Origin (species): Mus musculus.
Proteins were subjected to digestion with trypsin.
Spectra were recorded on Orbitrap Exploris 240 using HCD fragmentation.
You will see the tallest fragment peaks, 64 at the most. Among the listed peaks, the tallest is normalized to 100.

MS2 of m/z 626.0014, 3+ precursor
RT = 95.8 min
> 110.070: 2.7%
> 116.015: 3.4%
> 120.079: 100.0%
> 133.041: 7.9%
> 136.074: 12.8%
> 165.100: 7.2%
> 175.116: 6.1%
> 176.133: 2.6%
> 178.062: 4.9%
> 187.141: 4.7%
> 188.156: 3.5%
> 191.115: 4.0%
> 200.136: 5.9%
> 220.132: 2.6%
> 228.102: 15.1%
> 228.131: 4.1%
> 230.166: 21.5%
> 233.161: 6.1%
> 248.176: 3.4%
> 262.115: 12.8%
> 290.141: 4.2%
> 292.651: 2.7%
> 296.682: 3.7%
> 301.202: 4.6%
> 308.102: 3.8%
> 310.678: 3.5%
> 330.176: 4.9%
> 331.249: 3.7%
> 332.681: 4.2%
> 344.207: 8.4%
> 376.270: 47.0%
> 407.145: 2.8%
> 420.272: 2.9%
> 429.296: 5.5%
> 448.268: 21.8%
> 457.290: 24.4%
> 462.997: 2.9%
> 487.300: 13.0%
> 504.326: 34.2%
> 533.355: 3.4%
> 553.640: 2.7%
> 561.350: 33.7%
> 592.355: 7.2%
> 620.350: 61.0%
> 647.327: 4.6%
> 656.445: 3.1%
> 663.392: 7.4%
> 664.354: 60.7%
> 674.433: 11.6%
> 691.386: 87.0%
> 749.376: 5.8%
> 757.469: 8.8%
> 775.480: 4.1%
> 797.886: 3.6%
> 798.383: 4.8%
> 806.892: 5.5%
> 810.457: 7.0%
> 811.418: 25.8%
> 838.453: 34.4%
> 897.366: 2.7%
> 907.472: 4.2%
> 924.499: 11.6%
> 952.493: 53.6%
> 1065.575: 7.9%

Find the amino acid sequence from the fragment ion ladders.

Given a precursor m/z of 626.0014 and a charge of 3+, the neutral mass equals 1874.982 Da.

y ladder, read from the C-terminal end, beginning with water plus a proton (19.018):
y1 376.270: +357.252 = K(+229.16)
y2 504.326: +128.056 = Q
y3 664.354: +160.028 = C(+57.02)
y4 811.418: +147.064 = F
y5 924.499: +113.081 = L/I
Last y -> MH+ (whole peptide): 951.49 = unidentified residues

Take a proton (1.007) as the start and read the b series from the N-terminus:
b1 344.207: +343.200 = N with the terminal +229.16
b2 457.290: +113.083 = L/I
b3 620.350: +163.060 = Y
b4 691.386: +71.036 = A
b5 838.453: +147.067 = F
b6 952.493: +114.040 = N
b7 1065.575: +113.082 = L/I

(tmt)-NLYAFNLFC(cam)QK(tmt) matches; calculated mass 1875.012 Da. Note that the steps do not separate L from I.

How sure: 0.99
Identified fragments: y1 +K(tmt) at 376.270, y2 +Q at 504.326, y3 +C(cam) at 664.354, y3(2+) at 332.681, y4 +F at 811.418, y5 +L at 924.499, b1 +(tmt)-N at 344.207, b2 +L at 457.290, b3 +Y at 620.350, b4 +A at 691.386, b5 +F at 838.453, b6 +N at 952.493, b7 +L at 1065.575, y2-17 at 487.300, y3-17 at 647.327, y5-17 at 907.472, a2 at 429.296, a3 at 592.355, a4 at 663.392, a5 at 810.457, NL-28 internal at 200.136, NL internal at 228.131, FN internal at 262.115, FC(cam) internal at 308.102, imm. F at 120.079, imm. C(cam) at 133.041, imm. Y at 136.074, intact tag at 230.166